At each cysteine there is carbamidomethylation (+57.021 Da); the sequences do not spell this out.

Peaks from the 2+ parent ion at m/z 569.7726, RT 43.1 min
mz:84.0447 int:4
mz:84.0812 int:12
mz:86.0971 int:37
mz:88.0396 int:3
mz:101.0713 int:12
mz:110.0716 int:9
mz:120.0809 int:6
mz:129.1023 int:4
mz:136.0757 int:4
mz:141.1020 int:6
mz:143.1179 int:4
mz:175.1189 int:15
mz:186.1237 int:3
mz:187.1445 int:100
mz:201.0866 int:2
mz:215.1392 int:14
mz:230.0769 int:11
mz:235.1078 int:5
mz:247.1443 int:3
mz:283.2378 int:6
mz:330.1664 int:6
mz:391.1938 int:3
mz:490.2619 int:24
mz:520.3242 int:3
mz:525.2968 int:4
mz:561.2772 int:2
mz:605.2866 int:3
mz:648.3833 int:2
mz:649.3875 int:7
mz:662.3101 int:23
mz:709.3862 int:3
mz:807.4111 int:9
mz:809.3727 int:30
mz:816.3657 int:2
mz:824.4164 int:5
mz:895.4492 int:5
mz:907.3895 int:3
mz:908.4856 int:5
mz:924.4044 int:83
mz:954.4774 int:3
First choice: TIDFGDVSER, probability 99%
Share of listed intensity explained: 72%; Bonds covered: 7 of 9; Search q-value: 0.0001; Protein match: Polypeptide N-acetylgalactosaminyltransferase (A0A3Q0KBU6); Location: 523-532; Species: Schistosoma mansoni; Order not shown by the fragments: T1-I2, S8-E9
Annotation:
- y1, 175.12
- y3, 391.19
- y4, 490.26
- y5, 605.29
- y6, 662.31
- y7, 809.37
- y8, 924.40
- b2, 215.14
- b3, 330.17
- a2, 187.14
- immonium E-H2O, 84.04
- immonium L/I, 86.10
- immonium D, 88.04
- immonium F, 120.08

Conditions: Derived from Schistosoma mansoni. Proteins were digested with trypsin.